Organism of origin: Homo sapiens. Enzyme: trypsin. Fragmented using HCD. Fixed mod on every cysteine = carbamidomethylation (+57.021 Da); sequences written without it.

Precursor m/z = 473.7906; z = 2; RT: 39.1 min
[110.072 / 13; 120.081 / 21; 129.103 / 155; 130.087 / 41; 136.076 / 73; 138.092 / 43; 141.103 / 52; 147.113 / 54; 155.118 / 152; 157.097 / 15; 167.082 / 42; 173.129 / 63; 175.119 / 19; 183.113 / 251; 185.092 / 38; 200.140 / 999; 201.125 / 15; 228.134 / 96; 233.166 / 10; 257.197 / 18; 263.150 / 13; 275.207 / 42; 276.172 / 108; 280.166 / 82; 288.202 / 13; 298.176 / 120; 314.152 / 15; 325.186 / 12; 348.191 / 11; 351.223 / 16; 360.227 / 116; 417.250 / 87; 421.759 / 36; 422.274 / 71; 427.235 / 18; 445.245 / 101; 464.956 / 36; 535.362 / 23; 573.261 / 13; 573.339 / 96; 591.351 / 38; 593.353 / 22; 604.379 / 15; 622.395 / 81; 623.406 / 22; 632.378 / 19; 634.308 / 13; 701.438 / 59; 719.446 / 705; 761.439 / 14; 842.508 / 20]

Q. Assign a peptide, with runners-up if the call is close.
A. NLPSLFKK
Assignment confidence: confident, 99%

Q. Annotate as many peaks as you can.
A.
200.140,a2
719.446,y6
183.113,SL-H2O internal
129.103,y1-H2O
298.176,LPS internal
360.227,y6++
276.172,FK internal
445.245,PSLF internal
573.339,PSLFK internal
228.134,b2
280.166,LPS-H2O internal
622.395,y5
422.274,y3
173.129,SL-CO internal
701.438,y6-H2O
147.113,y1
275.207,y2
167.082,PS-H2O internal
130.087,y1-NH3
185.092,PS internal
535.362,y4
120.081,imm(F)
257.197,y2-H2O
351.223,y6-H2O++
201.125,SL internal
604.379,y5-H2O
157.097,PS-CO internal
325.186,b3
348.191,SLF internal

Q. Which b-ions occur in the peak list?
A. b2 and b3.

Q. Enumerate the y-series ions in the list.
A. y1, y2, y3, y4, y5 and y6.

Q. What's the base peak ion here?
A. That peak, m/z 200.140, is a2: the first 2 residues (NL), charge 1+, minus CO.